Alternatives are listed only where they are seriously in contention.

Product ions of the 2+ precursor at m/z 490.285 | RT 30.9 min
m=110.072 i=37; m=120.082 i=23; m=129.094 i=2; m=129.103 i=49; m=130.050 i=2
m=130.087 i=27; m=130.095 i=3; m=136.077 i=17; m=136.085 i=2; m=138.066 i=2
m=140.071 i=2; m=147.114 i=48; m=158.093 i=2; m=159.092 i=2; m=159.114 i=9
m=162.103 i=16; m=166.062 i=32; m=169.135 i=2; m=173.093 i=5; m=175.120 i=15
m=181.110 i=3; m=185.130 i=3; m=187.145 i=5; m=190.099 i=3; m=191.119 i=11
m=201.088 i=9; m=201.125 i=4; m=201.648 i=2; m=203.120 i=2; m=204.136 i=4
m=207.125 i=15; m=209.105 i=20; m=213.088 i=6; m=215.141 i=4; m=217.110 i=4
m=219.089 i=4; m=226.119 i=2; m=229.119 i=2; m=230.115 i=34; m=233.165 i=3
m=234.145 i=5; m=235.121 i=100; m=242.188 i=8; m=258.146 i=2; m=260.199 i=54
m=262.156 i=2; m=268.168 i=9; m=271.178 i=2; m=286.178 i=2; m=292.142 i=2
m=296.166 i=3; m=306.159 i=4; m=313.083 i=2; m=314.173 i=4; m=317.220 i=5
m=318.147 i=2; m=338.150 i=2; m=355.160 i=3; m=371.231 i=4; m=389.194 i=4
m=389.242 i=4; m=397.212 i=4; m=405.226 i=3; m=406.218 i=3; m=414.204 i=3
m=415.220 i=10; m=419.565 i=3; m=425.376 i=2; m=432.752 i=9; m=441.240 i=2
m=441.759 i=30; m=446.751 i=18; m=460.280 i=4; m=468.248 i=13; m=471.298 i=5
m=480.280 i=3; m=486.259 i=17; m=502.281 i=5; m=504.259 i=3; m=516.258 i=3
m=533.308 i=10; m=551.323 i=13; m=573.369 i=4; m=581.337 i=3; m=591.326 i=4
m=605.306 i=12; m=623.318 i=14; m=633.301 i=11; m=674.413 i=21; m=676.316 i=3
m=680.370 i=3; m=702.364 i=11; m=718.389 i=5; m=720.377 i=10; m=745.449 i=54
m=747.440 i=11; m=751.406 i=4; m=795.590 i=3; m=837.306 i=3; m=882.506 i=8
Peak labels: 235.121 b2 | 260.199 y2 | 745.449 y7 | 129.103 y1-H2O | 147.114 y1 | 110.072 imm H | 441.759 y8++ | 130.087 y1-NH3 | 674.413 y6 | 209.105 internal-HA | 207.125 a2 | 702.364 b7-H2O | 415.220 internal-TIAE | 720.377 b7 | 201.088 internal-AE | 432.752 y8-H2O++ | 268.168 internal-ATI-H2O | 242.188 y2-H2O | 882.506 y8 | 502.281 b5-H2O | 173.093 internal-AT | 187.145 internal-TI-CO | 306.159 b3 | 371.231 y3-H2O | 314.173 internal-IAE | 573.369 y5 | 215.141 internal-TI | 389.242 y3 | 389.194 b4-H2O | 460.280 y4 | 217.110 b2-H2O | 591.326 b6 | 185.130 internal-IA | 296.166 b6++ | 181.110 internal-HA-CO | 286.178 internal-ATI
Proposed peptides: {"PHATIAEIK": "99%"}
PTMs: none
Intensity explained: 59%
Protein match: Very-long-chain enoyl-CoA reductase (TECR, Q9NZ01)
Neutral mass: 978.555 Da

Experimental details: This sample is of Homo sapiens origin. Fragmentation type: HCD.